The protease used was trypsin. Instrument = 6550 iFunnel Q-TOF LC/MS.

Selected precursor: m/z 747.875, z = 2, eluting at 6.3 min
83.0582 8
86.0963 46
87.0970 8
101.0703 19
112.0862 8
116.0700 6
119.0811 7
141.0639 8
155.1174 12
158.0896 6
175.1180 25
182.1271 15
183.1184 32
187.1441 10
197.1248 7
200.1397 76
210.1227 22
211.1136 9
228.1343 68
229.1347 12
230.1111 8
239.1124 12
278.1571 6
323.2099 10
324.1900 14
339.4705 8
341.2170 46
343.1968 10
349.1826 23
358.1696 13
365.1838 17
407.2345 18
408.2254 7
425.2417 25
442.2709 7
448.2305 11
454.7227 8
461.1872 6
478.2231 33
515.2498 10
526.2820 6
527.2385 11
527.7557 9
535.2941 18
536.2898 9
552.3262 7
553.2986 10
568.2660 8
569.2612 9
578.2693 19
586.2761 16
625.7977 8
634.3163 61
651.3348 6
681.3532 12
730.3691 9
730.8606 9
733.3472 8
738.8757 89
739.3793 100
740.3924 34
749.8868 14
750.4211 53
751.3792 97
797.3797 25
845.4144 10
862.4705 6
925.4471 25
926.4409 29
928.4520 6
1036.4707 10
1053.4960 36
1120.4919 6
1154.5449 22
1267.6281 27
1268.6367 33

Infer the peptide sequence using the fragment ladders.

Taking the precursor at m/z 747.875 with its charge of 2+, we get a neutral mass of 1493.735 Da.

y series read C-terminus first; origin at water plus a proton (19.018):
y1 175.1180: +156.1002 = R
y3 349.1826: +174.0646 = perhaps A + C, or S + S (order unknown)
y4 478.2231: +129.0405 = E
y(n) 634.3163: +156.0932 = perhaps R, or G + V (order unknown)
y(n) 797.3797: +163.0634 = Y
y(n) 1053.4960: +256.1163 = possibly Q + Q
y(n) 1154.5449: +101.0489 = T
y(n) 1267.6281: +113.0832 = L/I
Last y ion to whole peptide (MH+): 227.11 = perhaps L/I + N, or Q + V (order unknown)

b fragments, read from the N-terminus, starting with one proton (1.007):
b2 228.1343: +227.1270 = perhaps A + R, or L/I + N, or Q + V (order unknown)
b3 341.2170: +113.0827 = L/I
b4 442.2709: +101.0539 = T

What the steps support is {227.1270}LT{256.1163}Y{156.0932}E{174.0646}R; they leave the rest open. Leu and Ile weigh the same, so both are written L.

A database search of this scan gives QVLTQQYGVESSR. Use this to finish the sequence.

227.1270: QV, 227.127 by calculation
256.1163: QQ, 256.117 by calculation
156.0932: GV, 156.090 by calculation
174.0646: SS, 174.064 by calculation
Total: 1493.747 Da calculated, 1493.735 Da from the precursor.

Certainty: secure
Fragment annotation: imm. L/I = 86.0963, a1 = 101.0703, imm. R-NH3 = 112.0862, y1 = 175.1180, a2 = 200.1397, b2-H2O = 210.1227, b2 = 228.1343, b3-H2O = 323.2099, b3-NH3 = 324.1900, b3 = 341.2170, int(LTQ) = 343.1968, y3 = 349.1826, int(TQQ) = 358.1696, b4-NH3 = 425.2417, b4 = 442.2709, y4 = 478.2231, b5-NH3 = 553.2986, y10-NH3++ = 569.2612, y6 = 634.3163, b6-NH3 = 681.3532, parent-H2O++ = 738.8757, parent-H2O++ isotope = 739.3793, y7 = 797.3797, y9-NH3 = 1036.4707, y9 = 1053.4960, y10 = 1154.5449, y11 = 1267.6281, y11 isotope = 1268.6367